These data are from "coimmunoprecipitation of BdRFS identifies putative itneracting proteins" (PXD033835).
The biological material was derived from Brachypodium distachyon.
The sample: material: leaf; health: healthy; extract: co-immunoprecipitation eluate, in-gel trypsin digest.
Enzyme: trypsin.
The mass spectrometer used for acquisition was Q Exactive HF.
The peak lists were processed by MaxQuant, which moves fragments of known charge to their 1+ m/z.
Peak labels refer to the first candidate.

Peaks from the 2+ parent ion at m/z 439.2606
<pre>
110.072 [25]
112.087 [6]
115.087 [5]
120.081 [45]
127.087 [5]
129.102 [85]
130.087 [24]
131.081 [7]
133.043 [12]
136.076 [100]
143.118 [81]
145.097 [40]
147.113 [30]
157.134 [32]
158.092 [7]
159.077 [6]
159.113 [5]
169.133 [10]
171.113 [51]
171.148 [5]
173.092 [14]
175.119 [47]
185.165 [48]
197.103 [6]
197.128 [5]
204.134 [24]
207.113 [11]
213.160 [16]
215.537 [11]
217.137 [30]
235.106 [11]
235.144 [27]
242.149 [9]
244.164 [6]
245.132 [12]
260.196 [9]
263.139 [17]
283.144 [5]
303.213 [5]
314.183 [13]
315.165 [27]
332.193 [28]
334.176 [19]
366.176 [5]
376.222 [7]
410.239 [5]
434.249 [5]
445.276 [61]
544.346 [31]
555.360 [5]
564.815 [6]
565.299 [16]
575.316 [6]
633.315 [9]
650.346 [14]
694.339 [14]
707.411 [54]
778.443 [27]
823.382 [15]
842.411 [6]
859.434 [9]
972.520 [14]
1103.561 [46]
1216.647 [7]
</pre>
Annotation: 147.113 -> y(1), 204.134 -> y(2), 332.193 -> y(3), 445.276 -> y(4), 544.346 -> y(5), 707.411 -> y(6), 778.443 -> y(7), 171.113 -> b(2), 334.176 -> b(3), 129.102 -> y(1)-H2O, 130.087 -> y(1)-NH3, 314.183 -> y(3)-H2O, 315.165 -> y(3)-NH3, 143.118 -> a(2), 185.165 -> int VL-CO, 207.113 -> int AY-CO, 213.160 -> int VL, 235.106 -> int AY, 235.144 -> int YV-CO, 242.149 -> int LQ, 263.139 -> int YV, 376.222 -> int YVL, 136.076 -> Y immonium
Best hit: VAYVLQGK [0.99]
Mass error: -0.3 ppm
Explained intensity: 60%
Bond coverage: 7 of 7
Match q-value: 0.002
Protein match: Cupin type-1 domain-containing protein (LOC100823576, I1HMD5)
Protein positions: 60-67
Protein's organism: Brachypodium distachyon
Precursor neutral mass: 876.507 Da